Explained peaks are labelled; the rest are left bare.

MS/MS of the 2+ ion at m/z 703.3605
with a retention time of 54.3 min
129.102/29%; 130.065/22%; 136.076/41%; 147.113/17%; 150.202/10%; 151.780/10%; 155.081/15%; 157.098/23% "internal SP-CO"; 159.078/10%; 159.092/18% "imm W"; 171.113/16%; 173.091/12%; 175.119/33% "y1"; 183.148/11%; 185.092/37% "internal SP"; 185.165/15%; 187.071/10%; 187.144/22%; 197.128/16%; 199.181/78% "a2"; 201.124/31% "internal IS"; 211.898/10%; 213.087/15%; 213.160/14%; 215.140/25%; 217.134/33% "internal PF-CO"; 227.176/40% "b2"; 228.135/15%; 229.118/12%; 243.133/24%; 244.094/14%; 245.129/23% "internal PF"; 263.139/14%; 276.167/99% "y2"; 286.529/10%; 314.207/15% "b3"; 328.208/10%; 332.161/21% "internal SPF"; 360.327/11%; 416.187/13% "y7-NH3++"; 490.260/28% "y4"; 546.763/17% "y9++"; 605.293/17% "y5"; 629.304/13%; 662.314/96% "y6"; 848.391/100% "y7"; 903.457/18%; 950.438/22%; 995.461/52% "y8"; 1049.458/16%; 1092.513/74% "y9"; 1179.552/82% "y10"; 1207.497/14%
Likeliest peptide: LISPFWGDVDTR
Posterior probability: 99%
Molecular formula: C65H96N16O19 | Theoretical neutral mass: 1404.7038 Da | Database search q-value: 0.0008 | Observed mass: 1404.706 Da

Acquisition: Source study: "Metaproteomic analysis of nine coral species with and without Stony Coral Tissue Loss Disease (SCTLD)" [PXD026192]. Coral skeleton with tissue was lysed in 5% SDS by brushing and tip sonication, then reduced (DTT), alkylated (CAA) and trypsin-digested on micro S-traps; label-free bottom-up LC-MS/MS on an Orbitrap Fusion Lumos. The sample: organism: Pseudodiploria strigosa; material: coral nubbin (tissue with skeleton). The enzyme used for digestion was trypsin. The spectra were recorded on Orbitrap Fusion Lumos.